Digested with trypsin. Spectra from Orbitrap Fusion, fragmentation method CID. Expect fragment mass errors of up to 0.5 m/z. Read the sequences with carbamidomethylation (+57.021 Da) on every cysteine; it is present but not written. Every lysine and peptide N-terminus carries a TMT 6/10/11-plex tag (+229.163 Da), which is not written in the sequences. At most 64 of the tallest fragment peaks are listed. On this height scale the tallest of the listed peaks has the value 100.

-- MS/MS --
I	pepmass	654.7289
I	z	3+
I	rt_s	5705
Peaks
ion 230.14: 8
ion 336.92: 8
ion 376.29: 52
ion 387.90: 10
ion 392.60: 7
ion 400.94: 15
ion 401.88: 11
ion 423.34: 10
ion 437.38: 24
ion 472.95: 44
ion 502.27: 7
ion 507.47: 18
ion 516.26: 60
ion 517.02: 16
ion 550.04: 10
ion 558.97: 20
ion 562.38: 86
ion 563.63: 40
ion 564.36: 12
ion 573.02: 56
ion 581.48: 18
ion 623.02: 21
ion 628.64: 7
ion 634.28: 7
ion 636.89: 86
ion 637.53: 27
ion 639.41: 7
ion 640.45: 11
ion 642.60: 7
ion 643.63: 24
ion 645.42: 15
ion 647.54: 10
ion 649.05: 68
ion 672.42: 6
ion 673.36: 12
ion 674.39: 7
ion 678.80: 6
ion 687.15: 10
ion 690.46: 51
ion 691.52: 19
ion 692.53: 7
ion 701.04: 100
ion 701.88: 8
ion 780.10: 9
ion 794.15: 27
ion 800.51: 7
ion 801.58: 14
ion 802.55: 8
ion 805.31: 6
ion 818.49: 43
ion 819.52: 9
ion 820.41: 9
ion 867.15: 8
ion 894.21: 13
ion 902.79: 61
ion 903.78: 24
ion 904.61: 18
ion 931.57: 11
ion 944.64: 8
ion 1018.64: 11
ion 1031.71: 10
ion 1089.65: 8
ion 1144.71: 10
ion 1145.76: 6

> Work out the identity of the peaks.
376.29 (y1), 437.38 (b4++), 472.95 (b5++), 507.47 (b6-H2O++), 516.26 (b6++), 562.38 (y2), 573.02 (b7++), 636.89 (b8++), 649.05 (precursor-H2O+++), 672.42 (y3-H2O), 673.36 (y3-NH3), 674.39 (y3-NH3 13C), 690.46 (y3), 691.52 (y3 13C), 701.04 (b9++), 794.15 (b10++), 800.51 (y4-H2O), 802.55 (b3), 818.49 (y4), 819.52 (y4 13C), 931.57 (y5), 944.64 (b5), 1018.64 (y6), 1031.71 (b6), 1089.65 (y7), 1144.71 (b7), 1145.76 (b7 13C)

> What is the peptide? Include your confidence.
KNTAASLQQWK, 0.99

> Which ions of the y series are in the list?
y1, y2, y3, y4, y5, y6 and y7.

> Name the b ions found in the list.
b3, b4, b5, b6, b7, b8, b9 and b10.

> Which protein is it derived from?
Survival motor neuron protein (SMN1, Q16637), residues 83 to 93.